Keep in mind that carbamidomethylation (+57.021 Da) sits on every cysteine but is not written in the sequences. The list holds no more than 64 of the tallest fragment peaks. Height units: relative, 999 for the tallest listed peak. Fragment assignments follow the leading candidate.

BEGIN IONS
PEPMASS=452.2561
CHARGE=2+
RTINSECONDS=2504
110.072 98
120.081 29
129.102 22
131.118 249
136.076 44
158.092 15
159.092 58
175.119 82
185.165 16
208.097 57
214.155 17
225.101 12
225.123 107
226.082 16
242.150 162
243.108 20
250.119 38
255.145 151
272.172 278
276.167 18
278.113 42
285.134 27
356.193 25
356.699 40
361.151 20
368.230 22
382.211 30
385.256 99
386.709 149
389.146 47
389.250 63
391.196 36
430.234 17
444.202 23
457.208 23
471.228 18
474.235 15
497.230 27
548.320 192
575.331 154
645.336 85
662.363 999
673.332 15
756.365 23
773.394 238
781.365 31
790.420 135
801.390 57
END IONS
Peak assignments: 136.076 is Y immonium | 158.092 is y1-NH3 | 175.119 is y1 | 214.155 is a2 | 225.123 is b2-NH3 | 242.150 is b2 | 243.108 is QN internal | 250.119 is NY-CO internal | 255.145 is y2-NH3 | 272.172 is y2 | 278.113 is NY internal | 356.193 is b3 | 368.230 is y3-NH3 | 385.256 is y3 | 391.196 is NYL internal | 548.320 is y4 | 645.336 is y5-NH3 | 662.363 is y5 | 773.394 is y6-NH3 | 790.420 is y6
Plausible peptides:
- LQNYLPR	secure, 99%
Share of listed intensity explained: 67%
Bonds covered: 6 of 6
From protein: 2-hydroxyacyl-CoA lyase 1 (HACL1, Q9UJ83)
Residues: 409-415

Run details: The biological source of the sample is Homo sapiens. Fragmentation by HCD.